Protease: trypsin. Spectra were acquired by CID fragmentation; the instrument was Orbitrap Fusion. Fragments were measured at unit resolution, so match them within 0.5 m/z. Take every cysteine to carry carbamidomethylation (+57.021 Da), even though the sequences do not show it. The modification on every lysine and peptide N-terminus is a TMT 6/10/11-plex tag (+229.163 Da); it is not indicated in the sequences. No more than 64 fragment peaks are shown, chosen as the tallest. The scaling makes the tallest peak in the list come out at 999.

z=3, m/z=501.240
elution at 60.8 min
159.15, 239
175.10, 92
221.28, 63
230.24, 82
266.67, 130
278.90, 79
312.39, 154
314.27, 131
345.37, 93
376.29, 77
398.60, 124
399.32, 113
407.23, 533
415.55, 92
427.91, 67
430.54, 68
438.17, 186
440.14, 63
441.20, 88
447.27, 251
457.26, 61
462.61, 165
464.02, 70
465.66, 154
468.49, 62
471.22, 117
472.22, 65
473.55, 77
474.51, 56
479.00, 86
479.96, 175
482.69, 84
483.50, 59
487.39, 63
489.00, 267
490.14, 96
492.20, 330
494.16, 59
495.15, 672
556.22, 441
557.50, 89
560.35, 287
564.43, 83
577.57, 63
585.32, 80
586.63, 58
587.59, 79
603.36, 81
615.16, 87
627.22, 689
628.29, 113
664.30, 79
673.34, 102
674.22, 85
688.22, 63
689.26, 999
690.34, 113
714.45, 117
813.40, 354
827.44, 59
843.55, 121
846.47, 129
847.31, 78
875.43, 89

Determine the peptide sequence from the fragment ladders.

Since the precursor at m/z 501.240 has charge 3+, its neutral mass is 1500.698 Da.

Start at 19.018 (water plus a proton) and follow the y series from the C-terminus:
y1 175.10: +156.08 = R
y2 312.39: +137.29 = H
y3 441.20: +128.81 = E
y4 556.22: +115.02 = D
y5 627.22: +71.00 = A
y6 813.40: +186.18 = W
MH+ exceeds the last y ion by 688.31, corresponding to a stretch that the mass alone does not identify

b ions: N-terminus first, starting mass one proton (1.007):
b2 447.27: +446.26 = maybe C(+57.02) + G, after taking off the terminal +229.16; order not shown
b3 560.35: +113.08 = L/I
b4 689.26: +128.91 = E
b5 875.43: +186.17 = W

Partial sequence: <gap 446.26>LEWADEHR. Leu and Ile weigh the same, so both are written L.

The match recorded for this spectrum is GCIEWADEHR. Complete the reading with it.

Gap 446.26 -> (tmt)-GC(cam) (446.215)
The peptide's calculated mass is 1500.698 Da.

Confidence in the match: 99%
Ions assigned:
mz,ion
159.15,immonium W
175.10,y_1+
221.28,y_3++
278.90,y_4++
312.39,y_2+
314.27,y_5++
407.23,y_6++
438.17,b_5++
441.20,y_3+
447.27,b_2+
495.15,parent-H2O+++
556.22,y_4+
560.35,b_3+
627.22,y_5+
628.29,y_5+ isotope
664.30,b_9++
689.26,b_4+
690.34,b_4+ isotope
813.40,y_6+
875.43,b_5+